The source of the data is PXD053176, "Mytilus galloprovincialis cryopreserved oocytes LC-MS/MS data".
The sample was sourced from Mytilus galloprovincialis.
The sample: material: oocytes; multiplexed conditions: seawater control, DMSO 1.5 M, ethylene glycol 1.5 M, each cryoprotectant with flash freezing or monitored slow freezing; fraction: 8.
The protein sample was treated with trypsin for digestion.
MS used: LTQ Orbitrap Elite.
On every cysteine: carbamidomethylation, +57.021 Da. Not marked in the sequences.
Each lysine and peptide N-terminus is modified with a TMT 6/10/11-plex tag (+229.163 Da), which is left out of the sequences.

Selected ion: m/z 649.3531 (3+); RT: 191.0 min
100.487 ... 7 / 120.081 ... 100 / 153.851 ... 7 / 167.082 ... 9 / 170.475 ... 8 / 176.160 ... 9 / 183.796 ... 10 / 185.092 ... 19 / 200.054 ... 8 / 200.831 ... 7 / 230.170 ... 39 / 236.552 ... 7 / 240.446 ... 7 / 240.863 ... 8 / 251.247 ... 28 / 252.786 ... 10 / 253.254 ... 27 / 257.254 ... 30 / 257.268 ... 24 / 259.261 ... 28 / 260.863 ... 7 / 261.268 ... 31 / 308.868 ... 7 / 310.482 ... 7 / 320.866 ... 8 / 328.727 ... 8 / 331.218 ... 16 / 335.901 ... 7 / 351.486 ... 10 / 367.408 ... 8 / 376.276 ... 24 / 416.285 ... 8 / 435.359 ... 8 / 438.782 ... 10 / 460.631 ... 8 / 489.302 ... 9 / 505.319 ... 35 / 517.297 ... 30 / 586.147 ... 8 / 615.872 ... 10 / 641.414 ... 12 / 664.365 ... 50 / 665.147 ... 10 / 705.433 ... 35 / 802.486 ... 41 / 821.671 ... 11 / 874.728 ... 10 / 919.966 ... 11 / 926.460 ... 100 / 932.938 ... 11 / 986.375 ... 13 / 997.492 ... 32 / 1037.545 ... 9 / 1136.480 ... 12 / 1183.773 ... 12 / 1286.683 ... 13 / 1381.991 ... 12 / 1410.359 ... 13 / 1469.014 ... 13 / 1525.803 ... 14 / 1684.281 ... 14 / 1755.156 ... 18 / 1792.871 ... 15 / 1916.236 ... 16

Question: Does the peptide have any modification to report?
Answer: Modifications to report: none.

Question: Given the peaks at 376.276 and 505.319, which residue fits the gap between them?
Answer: Gap of 129.043 observed, consistent with residue mass 129.043 for glutamate (E).

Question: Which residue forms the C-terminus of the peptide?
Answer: K, lysine.

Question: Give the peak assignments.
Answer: 376.276 [y1+]; 505.319 [y2+]; 705.433 [y4+]; 802.486 [y5+]; 331.218 [b1+]; 517.297 [b2+]; 664.365 [b3+]; 926.460 [b5+]; 997.492 [b6+]; 489.302 [a2+]; 167.082 [internal PS-H2O]; 185.092 [internal PS]; 120.081 [immonium F]; 230.170 [intact tag]

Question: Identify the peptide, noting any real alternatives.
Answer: TWFFDAFPSIEK (99%)

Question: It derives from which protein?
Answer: Protein ABHD13 (MGAL_10B031249, A0A8B6H247), residues 208 to 219.

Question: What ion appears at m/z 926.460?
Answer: The signal at m/z 926.460 is annotated b5+: the first 5 residues (TWFFD), charge 1+.

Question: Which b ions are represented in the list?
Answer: b1, b2, b3, b5 and b6.

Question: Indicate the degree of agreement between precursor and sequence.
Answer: The theoretical m/z is 649.3537, which gives an error of -0.9 ppm.